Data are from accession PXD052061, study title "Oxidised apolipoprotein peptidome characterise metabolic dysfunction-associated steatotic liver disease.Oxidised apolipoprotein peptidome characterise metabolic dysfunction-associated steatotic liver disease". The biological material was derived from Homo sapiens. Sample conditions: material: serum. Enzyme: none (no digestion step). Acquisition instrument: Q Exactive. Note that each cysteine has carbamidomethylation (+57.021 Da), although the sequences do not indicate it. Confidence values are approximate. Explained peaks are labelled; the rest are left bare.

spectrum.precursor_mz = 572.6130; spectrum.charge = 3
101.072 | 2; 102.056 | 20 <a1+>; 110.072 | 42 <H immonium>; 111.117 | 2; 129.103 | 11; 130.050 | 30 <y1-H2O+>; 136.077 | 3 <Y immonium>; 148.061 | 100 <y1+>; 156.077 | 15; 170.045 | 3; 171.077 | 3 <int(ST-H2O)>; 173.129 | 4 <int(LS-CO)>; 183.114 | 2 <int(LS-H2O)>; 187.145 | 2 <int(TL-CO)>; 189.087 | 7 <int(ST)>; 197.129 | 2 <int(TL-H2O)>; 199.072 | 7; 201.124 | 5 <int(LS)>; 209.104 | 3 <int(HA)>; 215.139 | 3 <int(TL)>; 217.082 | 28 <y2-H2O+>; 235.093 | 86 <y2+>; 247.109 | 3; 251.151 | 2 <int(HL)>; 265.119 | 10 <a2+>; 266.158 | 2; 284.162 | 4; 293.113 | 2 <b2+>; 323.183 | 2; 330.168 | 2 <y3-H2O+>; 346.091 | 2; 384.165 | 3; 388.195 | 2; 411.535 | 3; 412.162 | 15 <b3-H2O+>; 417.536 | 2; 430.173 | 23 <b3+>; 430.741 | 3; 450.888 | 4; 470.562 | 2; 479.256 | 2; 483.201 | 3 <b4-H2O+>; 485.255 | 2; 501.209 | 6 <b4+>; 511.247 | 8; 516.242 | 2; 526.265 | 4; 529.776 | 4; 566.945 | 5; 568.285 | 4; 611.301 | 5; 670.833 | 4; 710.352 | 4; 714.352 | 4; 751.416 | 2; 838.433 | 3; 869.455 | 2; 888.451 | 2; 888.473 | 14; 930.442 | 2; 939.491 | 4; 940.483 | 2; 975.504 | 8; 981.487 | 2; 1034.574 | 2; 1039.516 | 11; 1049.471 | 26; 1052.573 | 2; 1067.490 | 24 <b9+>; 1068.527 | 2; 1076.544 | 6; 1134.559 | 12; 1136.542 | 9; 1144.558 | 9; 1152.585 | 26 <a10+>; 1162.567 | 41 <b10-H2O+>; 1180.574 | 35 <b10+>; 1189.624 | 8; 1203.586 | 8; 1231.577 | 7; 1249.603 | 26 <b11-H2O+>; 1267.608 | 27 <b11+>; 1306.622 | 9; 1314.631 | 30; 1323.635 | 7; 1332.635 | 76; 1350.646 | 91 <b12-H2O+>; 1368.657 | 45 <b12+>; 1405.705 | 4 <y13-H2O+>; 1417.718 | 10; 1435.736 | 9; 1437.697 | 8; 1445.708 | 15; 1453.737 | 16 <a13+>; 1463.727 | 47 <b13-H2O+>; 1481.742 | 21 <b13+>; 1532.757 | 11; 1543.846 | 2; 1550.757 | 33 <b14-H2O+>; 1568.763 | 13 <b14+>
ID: EYHAKATEHLSTLSE (99%)
Molecular formula: C74H114N20O27; Precursor mass error: +0.5 ppm; Backbone bonds with an ion: 9 of 14; From protein: Apolipoprotein A-I (APOA1, P02647); Protein's organism: Homo sapiens; Observed mass: 1714.817 Da